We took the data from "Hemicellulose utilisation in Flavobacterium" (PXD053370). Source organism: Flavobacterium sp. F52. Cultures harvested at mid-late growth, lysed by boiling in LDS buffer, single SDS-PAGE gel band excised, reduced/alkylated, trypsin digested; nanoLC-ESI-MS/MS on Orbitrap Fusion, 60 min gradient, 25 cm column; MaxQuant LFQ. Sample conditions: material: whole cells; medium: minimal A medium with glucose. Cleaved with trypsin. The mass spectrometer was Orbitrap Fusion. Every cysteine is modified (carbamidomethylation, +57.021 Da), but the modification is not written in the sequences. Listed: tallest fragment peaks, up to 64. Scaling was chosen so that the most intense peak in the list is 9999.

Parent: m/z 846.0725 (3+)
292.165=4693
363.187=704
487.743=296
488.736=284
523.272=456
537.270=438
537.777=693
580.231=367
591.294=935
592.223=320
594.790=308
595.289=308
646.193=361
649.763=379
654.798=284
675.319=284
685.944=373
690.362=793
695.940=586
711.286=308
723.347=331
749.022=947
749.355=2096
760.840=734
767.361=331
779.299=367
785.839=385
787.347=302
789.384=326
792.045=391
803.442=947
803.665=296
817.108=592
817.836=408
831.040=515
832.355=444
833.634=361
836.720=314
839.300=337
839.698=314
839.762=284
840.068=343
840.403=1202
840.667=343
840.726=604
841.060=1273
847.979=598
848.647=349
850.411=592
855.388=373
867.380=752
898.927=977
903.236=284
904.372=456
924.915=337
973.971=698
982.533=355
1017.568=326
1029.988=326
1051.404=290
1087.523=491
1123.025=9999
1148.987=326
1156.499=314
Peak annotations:
363.187,y3 +SEK
591.294,y5 +IN(deam)
690.362,y6 +V
803.442,y7 +I
850.411,y15^2
898.927,y16^2 +P
1123.025,y20^2
749.022,y20^3
292.165,b2 +YK
487.743,b8^2
537.270,b9^2 +V
594.790,b10^2 +D
760.840,b13^2 +CGD
817.836,b14^2 +N
867.380,b15^2 +V
1029.988,b18^2 +IVI
1087.523,b19^2 +N(deam)
723.347,b6-NH3
840.068,prec-H2O^3
840.403,prec-NH3^3
595.289,b10^2+i
749.355,y20^3+i
Candidate: YKPSYTPHVDCGDNVIVIN(deam)SEK (confidence 0.98)
Modifications: deamidation on N19
Molecular formula: C111H170N28O38S
From protein: Large ribosomal subunit protein uL13 (rplM, A0A1G5AM25)
Neutral mass: 2535.196 Da